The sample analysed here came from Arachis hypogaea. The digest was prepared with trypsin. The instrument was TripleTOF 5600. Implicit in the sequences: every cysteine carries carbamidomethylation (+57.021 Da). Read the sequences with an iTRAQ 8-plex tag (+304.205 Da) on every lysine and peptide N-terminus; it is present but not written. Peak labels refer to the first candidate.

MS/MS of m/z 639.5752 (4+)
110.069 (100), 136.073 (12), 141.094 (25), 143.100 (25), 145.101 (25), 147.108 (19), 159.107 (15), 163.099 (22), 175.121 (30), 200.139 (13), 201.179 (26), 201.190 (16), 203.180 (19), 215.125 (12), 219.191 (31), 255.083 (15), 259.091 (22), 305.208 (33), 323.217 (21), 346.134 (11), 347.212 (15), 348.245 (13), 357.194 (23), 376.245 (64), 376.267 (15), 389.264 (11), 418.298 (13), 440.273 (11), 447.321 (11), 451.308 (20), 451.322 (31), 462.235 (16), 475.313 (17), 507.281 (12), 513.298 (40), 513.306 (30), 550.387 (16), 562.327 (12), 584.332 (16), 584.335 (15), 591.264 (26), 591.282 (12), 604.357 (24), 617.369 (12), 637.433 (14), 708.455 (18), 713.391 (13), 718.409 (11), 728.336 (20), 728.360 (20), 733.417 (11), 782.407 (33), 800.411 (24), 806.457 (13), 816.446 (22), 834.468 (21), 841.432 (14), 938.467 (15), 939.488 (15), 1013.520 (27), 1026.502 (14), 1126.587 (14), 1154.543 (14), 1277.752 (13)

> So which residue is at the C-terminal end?
Arginine, R.

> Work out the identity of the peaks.
175.121 y1 +R, 462.235 y4 +DTA, 591.282 y5 +E, 728.336 y6 +H, 841.432 y7 +L, 938.467 y8 +P, 1154.543 y10 +ES, 376.245 b1 +A, 513.306 b2 +H, 584.335 b3 +A, 713.391 b4 +E, 357.194 b4(2+), 800.411 b5 +S, 1013.520 b7 +VN, 782.407 b5-H2O, 110.069 immonium H

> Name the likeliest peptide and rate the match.
  AHAESVNLQFESPLHEDTAR: high

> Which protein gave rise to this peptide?
aspartate-semialdehyde dehydrogenase (Ahy_A03g010781, A0A445DNJ6), residues 283 to 302 (shared; other genes: 1).